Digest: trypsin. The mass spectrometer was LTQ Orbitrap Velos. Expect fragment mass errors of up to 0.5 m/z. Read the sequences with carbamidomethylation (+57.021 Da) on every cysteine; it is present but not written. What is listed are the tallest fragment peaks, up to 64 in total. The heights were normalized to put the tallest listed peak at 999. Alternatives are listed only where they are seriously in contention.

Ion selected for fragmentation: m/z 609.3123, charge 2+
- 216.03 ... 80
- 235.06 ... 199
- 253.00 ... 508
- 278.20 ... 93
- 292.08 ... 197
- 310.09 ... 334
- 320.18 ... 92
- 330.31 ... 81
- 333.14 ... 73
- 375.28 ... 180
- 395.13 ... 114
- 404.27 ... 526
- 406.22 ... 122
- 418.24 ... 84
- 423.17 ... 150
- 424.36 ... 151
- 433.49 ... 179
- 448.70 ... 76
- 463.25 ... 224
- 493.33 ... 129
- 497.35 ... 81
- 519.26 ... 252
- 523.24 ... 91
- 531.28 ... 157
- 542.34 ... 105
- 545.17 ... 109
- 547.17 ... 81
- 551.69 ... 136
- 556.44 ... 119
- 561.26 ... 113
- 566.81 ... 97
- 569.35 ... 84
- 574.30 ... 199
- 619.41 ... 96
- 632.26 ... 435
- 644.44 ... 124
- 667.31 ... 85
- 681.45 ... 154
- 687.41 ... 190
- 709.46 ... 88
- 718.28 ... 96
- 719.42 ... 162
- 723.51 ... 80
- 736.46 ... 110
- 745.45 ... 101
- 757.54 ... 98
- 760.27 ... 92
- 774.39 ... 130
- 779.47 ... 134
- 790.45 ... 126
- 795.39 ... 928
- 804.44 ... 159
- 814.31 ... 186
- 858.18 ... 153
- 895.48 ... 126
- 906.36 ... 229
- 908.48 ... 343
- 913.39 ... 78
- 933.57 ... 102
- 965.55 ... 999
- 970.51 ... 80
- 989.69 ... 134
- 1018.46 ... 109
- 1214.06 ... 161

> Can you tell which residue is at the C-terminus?
Lysine, i.e. K.

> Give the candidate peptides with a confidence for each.
DHGLYLDVASK
Match probability: 99%

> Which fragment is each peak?
965.55 -> y9, 795.39 -> y7, 404.27 -> y4, 253.00 -> b2, 632.26 -> y6, 908.48 -> y8, 310.09 -> b3, 519.26 -> y5, 235.06 -> b2-H2O, 292.08 -> b3-H2O, 814.31 -> b7, 423.17 -> b4, 895.48 -> b8-H2O, 395.13 -> a4, 216.03 -> y2-H2O, 913.39 -> b8

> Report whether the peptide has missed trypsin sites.
None present.

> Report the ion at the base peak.
At m/z 965.55 the ion is y9, which denotes the last 9 residues (GLYLDVASK), charge 1+.